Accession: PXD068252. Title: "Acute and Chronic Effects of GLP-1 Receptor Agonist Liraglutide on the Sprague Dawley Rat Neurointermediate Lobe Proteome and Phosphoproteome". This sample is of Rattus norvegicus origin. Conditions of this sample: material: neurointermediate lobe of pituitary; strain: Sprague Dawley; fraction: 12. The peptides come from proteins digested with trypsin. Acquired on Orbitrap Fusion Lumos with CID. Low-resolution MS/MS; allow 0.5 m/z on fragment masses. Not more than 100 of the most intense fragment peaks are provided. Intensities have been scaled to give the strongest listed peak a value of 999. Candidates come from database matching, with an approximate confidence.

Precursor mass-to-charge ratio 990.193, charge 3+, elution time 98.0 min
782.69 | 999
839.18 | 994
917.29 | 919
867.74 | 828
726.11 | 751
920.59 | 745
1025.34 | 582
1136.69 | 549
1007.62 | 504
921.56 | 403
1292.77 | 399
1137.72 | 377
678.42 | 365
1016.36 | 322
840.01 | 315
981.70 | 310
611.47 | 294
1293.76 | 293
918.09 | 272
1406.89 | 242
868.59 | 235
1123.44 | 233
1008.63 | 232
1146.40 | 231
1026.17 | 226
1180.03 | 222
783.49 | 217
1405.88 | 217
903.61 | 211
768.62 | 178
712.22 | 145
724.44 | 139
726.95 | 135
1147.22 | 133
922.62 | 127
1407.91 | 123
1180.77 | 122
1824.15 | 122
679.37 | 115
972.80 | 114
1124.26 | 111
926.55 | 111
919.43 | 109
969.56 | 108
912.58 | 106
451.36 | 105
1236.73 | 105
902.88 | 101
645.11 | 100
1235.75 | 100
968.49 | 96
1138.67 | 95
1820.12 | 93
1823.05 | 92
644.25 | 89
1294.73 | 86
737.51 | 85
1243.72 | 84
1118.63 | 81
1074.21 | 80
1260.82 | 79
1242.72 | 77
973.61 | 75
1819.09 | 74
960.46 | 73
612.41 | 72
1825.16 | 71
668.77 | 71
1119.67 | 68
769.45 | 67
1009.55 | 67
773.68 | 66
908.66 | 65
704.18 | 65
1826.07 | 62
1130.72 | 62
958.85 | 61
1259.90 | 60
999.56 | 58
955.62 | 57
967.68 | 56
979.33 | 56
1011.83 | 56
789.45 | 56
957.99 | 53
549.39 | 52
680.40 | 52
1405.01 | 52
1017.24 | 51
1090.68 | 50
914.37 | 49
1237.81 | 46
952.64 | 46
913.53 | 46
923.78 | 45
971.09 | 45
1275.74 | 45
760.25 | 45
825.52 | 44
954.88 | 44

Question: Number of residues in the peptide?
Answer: Residues: 20.

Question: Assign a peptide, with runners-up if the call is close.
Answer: [TMTpro]-MLEPHSC[Carbamidomethyl]QYILGVESPVIC[Carbamidomethyl]K[TMTpro]
P(correct): 0.99

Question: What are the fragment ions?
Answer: y1 (451.36), b2 (549.39), y2 (611.47), y2 13C (612.41), b8^2 (644.25), b3 (678.42), b3 13C (679.37), y3 (724.44), b9^2 (726.11), y11^2 (760.25), b10^2 (782.69), b11^2 (839.18), b12^2 (867.74), y5-NH3 (903.61), b5 (912.58), b5 13C (913.53), b13^2 (917.29), y5 (920.59), y5 13C (921.56), b14^2 (981.70), b6 (999.56), y6 (1007.62), y6 13C (1008.63), b15^2 (1025.34), y7-H2O (1118.63), b17^2 (1123.44), y7 (1136.69), y7 13C (1137.72), y17^2 (1146.40), b18^2 (1180.03), y8 (1235.75), b19^2 (1259.90), y9-NH3 (1275.74), y9 (1292.77), y9 13C (1293.76), y10 (1405.88)

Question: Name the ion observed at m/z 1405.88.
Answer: The m/z 1405.88 peak is y10, meaning the last 10 residues (LGVESPVICK), charge 1+.

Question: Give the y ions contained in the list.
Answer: y1, y2, y3, y5, y6, y7, y8, y9, y10, y11 and y17.